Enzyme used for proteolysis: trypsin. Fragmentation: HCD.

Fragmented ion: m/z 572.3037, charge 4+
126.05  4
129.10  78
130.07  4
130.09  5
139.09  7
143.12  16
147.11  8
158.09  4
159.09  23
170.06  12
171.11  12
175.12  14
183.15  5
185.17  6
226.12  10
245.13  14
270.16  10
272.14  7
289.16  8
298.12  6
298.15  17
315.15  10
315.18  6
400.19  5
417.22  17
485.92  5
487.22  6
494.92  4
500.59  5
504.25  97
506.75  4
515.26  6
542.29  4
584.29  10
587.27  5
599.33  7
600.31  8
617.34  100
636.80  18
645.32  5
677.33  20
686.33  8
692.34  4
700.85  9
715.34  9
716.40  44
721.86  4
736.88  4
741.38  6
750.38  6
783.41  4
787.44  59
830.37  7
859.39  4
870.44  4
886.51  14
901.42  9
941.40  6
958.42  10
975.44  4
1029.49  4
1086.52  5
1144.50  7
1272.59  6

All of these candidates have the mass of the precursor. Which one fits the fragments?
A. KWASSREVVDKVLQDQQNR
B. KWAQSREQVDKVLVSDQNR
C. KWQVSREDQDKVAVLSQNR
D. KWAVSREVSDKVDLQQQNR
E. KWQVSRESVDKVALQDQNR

The answer is C. Totals of matched b and y ions: 5 for A, 6 for B, 16 for C, 5 for D and 5 for E.

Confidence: almost certain, 99%
What each peak is: 143.12 is internal VA-CO, 158.09 is b2++, 159.09 is immonium W, 171.11 is internal VA, 175.12 is y1, 272.14 is y2-NH3, 289.16 is y2, 298.15 is b2-NH3, 315.15 is internal WQ, 315.18 is b2, 400.19 is y3-NH3, 417.22 is y3, 487.22 is y4-NH3, 500.59 is b12+++, 504.25 is y4, 515.26 is b8++, 599.33 is y5-H2O, 600.31 is y5-NH3, 617.34 is y5, 636.80 is b10++, 692.34 is b11-NH3++, 700.85 is b11++, 716.40 is y6, 741.38 is b12-H2O++, 750.38 is b12++, 787.44 is y7, 886.51 is y8, 1272.59 is b10